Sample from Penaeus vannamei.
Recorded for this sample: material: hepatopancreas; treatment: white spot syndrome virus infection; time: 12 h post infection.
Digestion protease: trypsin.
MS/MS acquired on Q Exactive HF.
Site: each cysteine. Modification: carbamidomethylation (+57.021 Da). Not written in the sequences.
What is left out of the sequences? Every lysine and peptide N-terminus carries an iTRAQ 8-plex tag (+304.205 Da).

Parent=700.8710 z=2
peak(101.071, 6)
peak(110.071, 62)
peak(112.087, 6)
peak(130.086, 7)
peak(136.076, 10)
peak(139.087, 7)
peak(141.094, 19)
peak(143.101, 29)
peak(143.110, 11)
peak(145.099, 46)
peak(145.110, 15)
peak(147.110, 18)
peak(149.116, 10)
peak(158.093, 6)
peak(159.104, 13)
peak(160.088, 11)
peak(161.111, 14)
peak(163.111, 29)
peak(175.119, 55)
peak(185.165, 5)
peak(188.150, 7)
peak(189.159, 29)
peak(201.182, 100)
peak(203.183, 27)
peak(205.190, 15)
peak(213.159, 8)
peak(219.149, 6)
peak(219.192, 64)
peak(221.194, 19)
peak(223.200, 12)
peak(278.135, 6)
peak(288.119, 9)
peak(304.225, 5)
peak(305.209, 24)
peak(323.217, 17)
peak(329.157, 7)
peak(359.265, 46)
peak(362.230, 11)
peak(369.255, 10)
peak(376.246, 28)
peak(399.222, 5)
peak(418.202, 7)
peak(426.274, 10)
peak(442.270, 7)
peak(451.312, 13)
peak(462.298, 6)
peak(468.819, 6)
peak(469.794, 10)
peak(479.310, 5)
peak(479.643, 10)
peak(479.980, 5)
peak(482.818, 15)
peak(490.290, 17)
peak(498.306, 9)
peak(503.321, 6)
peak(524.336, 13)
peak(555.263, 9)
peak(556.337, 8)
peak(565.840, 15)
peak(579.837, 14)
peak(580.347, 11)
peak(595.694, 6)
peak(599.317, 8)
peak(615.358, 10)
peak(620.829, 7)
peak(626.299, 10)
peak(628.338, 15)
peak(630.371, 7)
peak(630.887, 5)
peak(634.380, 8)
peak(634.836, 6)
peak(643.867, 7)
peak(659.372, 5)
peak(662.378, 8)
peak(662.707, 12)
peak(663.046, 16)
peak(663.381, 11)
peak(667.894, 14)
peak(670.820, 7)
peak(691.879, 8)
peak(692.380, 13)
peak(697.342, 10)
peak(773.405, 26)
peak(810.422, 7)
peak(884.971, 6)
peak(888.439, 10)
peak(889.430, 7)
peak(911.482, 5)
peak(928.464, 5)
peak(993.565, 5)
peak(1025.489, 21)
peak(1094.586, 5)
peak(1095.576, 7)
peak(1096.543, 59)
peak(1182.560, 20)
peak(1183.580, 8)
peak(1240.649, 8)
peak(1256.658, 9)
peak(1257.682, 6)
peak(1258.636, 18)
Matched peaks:
101.071	immonium Q
110.071	immonium H
112.087	immonium R-NH3
158.093	y1-NH3
175.119	y1
376.246	b1
628.338	b3
659.372	y5
691.879	parent-H2O++
692.380	parent-H2O++ isotope
773.405	y6
888.439	y7
928.464	b5
1025.489	y8
Candidates: {"AHDNWVQAR": "99%"}
Theoretical neutral mass: 1399.7263 Da | Bond coverage: 6 of 8 | Protein match: Putative transport and Golgi organization protein 1 isoform X3 (C7M84_009112, A0A3R7MY47) | Taxon: Penaeus vannamei | Precursor neutral mass: 1399.727 Da
Further peaks fit a co-eluting peptide: KKHEAFESDLAAHQDR/4 at m/z 699.39, with y3 418.202, y4 555.263, y5 626.299, y6 697.342, y7 810.422